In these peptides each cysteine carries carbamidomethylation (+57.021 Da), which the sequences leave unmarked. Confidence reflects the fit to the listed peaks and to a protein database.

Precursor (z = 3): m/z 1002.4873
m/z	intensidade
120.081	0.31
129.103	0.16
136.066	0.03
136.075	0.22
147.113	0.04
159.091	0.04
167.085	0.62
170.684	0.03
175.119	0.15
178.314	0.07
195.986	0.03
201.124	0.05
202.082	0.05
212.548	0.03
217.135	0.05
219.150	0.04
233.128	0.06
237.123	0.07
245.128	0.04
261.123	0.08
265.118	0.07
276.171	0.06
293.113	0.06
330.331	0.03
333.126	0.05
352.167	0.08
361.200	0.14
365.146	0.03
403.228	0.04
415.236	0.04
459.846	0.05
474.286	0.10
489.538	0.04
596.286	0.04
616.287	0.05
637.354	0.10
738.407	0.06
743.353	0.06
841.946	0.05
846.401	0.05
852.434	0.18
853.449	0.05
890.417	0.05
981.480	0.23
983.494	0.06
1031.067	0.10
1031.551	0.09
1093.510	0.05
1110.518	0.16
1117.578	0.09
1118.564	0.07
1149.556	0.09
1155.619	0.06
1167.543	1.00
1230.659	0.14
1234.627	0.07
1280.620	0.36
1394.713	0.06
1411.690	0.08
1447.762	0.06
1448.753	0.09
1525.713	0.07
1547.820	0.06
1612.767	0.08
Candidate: FGFYEVFKVLYSNMLGEENTYLWR [99%]
Modified residues: none
Chemical formula: C144H201N31O38S
Calculated mass: 3004.4470 Da
Error: -2.3 ppm
Explained intensity: 62%
From protein: Solute carrier family 25 member 3 (SLC25A3, Q00325)
Species: Homo sapiens
Neutral mass: 3004.440 Da
Peaks accounted for: [(120.08, "immonium F"), (136.08, "immonium Y"), (159.09, "immonium W"), (175.12, "y1"), (202.08, "internal SN"), (237.12, "internal TY-CO"), (265.12, "internal TY"), (276.17, "internal FK"), (293.11, "internal YE"), (333.13, "internal SNM"), (352.17, "b3"), (361.20, "y2"), (365.15, "internal YSN"), (474.29, "y3"), (637.35, "y4"), (738.41, "y5"), (743.35, "b6"), (852.43, "y6"), (890.42, "b7"), (981.48, "y7"), (1093.51, "y8-NH3"), (1110.52, "y8"), (1117.58, "b9"), (1167.54, "y9"), (1230.66, "b10"), (1280.62, "y10"), (1411.69, "y11"), (1525.71, "y12"), (1612.77, "y13")]

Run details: Organism(s): Homo sapiens. The protease here was trypsin. Data were collected with HCD fragmentation on Orbitrap Fusion Lumos.